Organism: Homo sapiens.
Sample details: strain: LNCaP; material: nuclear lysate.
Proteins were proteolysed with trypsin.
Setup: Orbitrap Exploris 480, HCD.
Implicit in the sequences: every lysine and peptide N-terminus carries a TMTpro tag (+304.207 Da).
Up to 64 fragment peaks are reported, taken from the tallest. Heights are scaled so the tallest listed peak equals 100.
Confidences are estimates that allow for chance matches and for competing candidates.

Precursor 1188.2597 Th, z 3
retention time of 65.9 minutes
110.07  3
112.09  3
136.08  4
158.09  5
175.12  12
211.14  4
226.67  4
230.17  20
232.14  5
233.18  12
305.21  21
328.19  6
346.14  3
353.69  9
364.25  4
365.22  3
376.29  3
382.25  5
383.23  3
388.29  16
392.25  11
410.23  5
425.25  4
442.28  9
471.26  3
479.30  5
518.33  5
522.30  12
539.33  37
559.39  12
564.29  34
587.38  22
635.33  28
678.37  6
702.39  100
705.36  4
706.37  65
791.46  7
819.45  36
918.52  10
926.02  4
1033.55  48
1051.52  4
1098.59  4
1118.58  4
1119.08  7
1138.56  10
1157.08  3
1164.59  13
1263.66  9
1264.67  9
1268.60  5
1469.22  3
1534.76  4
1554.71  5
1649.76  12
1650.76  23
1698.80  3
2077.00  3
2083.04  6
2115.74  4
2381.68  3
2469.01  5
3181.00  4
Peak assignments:
175.12	y(1)
232.14	y(2)
442.28	y(4)
539.33	y(5)
702.39	y(6)
1051.52	y(9)
1138.56	y(10)
392.25	b(1)
564.29	b(3)
635.33	b(4)
706.37	b(5)
819.45	b(6)
918.52	b(7)
1033.55	b(8)
1164.59	b(9)
1263.66	b(10)
158.09	y(1)-NH3
425.25	y(4)-NH3
522.30	y(5)-NH3
1649.76	y(15)-CH4SO
364.25	a(1)
678.37	a(5)
791.46	a(6)
211.14	PL internal
328.19	IVD internal
346.14	VDM internal
365.22	PPLG internal
471.26	YPPL internal
587.38	PGK internal
112.09	imm R-NH3
136.08	imm Y
305.21	whole tag
1264.67	b(10) iso1
Best hit: SGDAAIVDMVPGKPM[+15.9949]CVESFSDYPPLGR (prob. 0.99)
Modified residues: oxidation on M15 | Molecular formula: C144[13C]14H250N34[15N]4O48S3 | Calculated monoisotopic mass: 3561.7803 Da | Precursor mass error: -6.5 ppm | Share of listed intensity explained: 74% | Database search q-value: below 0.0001 | Precursor neutral mass: 3561.757 Da | Order not fixed by the main ion series: G2-D3, P11-E18, F20-D22, P25-L26